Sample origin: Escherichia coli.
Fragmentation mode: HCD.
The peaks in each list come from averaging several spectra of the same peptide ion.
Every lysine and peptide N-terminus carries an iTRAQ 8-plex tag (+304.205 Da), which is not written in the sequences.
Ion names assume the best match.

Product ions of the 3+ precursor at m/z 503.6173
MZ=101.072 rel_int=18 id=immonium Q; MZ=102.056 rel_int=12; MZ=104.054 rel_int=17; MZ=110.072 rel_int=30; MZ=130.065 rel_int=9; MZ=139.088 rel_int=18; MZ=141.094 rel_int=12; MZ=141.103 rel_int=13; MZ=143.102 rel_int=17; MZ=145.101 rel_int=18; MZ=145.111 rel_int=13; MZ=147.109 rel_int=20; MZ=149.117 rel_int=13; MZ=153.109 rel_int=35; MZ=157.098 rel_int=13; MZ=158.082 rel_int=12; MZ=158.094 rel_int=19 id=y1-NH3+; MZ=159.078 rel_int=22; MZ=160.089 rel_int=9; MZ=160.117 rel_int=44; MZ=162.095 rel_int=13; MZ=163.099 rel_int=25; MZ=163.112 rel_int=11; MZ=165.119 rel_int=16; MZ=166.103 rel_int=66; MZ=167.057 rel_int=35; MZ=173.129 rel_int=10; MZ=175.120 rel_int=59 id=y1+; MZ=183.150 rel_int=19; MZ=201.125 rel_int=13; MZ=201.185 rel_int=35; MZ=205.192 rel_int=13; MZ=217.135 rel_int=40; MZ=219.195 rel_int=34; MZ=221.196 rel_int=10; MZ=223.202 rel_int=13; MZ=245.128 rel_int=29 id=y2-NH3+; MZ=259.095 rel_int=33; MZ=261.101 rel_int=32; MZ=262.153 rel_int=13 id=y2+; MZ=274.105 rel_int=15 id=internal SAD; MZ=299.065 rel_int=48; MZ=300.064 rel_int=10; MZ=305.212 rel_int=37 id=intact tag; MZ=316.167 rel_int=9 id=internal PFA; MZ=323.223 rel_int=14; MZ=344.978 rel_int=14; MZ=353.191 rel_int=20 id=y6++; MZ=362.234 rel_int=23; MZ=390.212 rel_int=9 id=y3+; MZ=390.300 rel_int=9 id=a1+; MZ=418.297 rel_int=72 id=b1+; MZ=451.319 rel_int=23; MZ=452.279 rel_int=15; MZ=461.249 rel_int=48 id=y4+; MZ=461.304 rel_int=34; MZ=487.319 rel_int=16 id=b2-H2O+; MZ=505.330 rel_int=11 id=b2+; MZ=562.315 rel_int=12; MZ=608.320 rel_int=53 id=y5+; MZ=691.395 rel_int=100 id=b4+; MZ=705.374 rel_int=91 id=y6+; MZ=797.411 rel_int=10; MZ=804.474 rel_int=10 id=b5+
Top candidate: ISADLPFAQSR
Conf.: 99%
Molecular formula: C60[13C]7H109N18[15N]O20
Theoretical neutral mass: 1507.8301 Da
Bond coverage: 9 of 10
Protein's organism: Escherichia coli
Order taken from the database: A3-D4